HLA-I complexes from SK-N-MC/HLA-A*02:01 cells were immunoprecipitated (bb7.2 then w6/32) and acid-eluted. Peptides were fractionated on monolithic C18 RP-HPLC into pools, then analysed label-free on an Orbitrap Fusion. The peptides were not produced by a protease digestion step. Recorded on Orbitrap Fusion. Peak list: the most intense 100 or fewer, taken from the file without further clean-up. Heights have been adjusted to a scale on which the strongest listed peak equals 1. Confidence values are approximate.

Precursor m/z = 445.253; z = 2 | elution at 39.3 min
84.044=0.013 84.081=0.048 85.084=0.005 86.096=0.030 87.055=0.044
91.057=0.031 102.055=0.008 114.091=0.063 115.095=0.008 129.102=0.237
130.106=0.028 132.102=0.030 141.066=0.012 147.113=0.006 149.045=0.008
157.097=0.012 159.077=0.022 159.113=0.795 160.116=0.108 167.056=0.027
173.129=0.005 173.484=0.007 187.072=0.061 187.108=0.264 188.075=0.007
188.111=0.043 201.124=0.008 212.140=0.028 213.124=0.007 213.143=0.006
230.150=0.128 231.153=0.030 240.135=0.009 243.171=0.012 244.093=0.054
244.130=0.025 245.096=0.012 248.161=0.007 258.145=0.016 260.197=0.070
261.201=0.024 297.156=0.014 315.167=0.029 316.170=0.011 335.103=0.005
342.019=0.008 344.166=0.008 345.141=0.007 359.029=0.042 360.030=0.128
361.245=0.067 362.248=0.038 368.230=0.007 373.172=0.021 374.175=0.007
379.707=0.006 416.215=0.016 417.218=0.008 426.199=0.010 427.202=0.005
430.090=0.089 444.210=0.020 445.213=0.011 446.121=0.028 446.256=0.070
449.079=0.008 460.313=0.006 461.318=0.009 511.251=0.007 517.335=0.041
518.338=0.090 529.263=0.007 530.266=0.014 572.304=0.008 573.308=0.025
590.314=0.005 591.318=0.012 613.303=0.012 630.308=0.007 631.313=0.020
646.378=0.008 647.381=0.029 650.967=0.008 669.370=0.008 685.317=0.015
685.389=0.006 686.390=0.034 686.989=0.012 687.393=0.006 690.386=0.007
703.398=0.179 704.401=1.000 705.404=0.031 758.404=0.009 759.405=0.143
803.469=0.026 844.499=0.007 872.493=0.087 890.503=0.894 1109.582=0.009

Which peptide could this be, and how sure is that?
SVGEGVTKL, 0.99

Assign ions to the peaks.
y_1	132.102
y_2	260.197
y_3	361.245
y_4	460.313
y_5	517.335
y_6	646.378
y_7	703.398
b_2	187.108
b_3	244.130
b_4	373.172
b_6	529.263
b_7	630.308
b_8	758.404
b_8++	379.707
y_1-H2O	114.091
y_2-NH3	243.171
y_7-H2O	685.389
b_6-H2O	511.251
a_2	159.113
int(GVT-H2O)	240.135
int(GEG)	244.093
int(GVT)	258.145
E-H2O immonium	84.044
K-NH3 immonium	84.081
L/I immonium	86.096
E immonium	102.055
K-NH3 immonium isotope	85.084
y_1-H2O isotope	115.095
a_2 isotope	160.116
b_2 isotope	188.111
int(GEG) isotope	245.096
y_2 isotope	261.201
b_4 isotope	374.175

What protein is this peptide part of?
Alcohol dehydrogenase class-3 (ADH5, P11766), residues 75 to 83.

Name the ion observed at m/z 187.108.
Assignment for m/z 187.108: b_2, i.e. the first 2 residues (SV), charge 1+.